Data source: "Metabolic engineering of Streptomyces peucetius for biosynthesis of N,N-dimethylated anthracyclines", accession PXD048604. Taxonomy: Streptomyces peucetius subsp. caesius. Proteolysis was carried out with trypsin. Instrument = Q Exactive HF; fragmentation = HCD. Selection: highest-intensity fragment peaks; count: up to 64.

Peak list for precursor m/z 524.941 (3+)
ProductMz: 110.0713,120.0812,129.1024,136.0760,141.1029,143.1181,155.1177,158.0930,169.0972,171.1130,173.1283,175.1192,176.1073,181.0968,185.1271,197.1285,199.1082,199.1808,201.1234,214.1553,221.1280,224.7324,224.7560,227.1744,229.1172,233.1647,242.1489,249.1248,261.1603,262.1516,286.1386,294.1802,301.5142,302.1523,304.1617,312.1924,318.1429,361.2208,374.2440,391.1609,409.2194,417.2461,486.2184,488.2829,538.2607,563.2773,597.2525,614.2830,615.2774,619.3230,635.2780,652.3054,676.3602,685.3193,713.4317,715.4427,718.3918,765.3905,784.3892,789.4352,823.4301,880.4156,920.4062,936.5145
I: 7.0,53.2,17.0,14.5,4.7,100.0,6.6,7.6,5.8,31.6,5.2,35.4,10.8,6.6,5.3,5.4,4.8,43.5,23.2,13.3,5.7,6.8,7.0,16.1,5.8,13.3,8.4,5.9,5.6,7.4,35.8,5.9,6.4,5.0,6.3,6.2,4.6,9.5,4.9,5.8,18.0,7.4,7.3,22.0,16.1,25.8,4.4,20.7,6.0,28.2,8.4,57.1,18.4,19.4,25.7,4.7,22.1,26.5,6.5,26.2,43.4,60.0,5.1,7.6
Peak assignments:
175.12,y1
304.16,y2
417.25,y3
488.28,y4
619.32,y5
718.39,y6
789.44,y7
171.11,b1
242.15,b2
486.22,b4
614.28,b6
685.32,b7
784.39,b8
158.09,y1-17
143.12,a1
214.16,a2
302.15,int. AVM
Peptide: [+57.0215]-IAEDAGAVAVMALER
How sure: very likely
Competing matches: nothing close
Elemental formula: C66H113N19O23S | Monoisotopic mass: 1571.7977 Da | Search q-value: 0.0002 | Species: Streptomyces peucetius | Observed mass: 1571.801 Da | Residues the ladder does not order: E3-D4, A5-G6